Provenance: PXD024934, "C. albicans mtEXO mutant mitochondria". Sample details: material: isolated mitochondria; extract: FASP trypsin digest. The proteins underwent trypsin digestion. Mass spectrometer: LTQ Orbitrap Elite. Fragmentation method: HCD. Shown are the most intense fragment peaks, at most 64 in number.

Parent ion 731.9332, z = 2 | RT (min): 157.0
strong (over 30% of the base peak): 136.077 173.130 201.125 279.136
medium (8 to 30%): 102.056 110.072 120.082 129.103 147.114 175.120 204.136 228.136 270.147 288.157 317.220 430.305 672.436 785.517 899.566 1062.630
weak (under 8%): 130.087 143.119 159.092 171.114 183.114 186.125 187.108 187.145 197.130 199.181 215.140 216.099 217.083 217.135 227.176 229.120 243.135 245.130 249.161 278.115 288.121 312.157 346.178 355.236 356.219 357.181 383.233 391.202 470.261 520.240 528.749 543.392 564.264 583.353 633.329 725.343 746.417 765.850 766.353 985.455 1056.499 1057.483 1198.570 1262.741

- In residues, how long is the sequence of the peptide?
  Peptide length = 13 residues.

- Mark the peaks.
  m/z 102.056: Imm-E
m/z 129.103: y1-H2O
m/z 130.087: y1-NH3
m/z 136.077: Imm-Y
m/z 143.119: int LG-CO
m/z 147.114: y1
m/z 171.114: int LG
m/z 173.130: a2
m/z 183.114: b2-H2O
m/z 186.125: y2-H2O
m/z 187.108: y2-NH3
m/z 199.181: int IL-CO
m/z 201.125: b2
m/z 204.136: y2
m/z 215.140: int LE-CO
m/z 227.176: int IL
m/z 228.136: int NL
m/z 243.135: int LE
m/z 270.147: b3-H2O
m/z 278.115: int YN
m/z 288.157: b3
m/z 317.220: y3
m/z 356.219: int LEI
m/z 357.181: int NLE
m/z 383.233: b4-H2O
m/z 391.202: int LYN
m/z 430.305: y4
m/z 470.261: int NLEI
m/z 520.240: int YNLE
m/z 543.392: y5
m/z 672.436: y6
m/z 785.517: y7
m/z 899.566: y8
m/z 1062.630: y9
m/z 1262.741: y11

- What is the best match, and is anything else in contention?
  1. SLSLYNLEILLGK, probability 0.99

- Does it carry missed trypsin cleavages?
  Zero missed sites.

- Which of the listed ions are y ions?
  y1, y2, y3, y4, y5, y6, y7, y8, y9 and y11.

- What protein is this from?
  V-type proton ATPase subunit H (VMA13, A0A1D8PSX0), residues 135 to 147.

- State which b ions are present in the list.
  b2 and b3.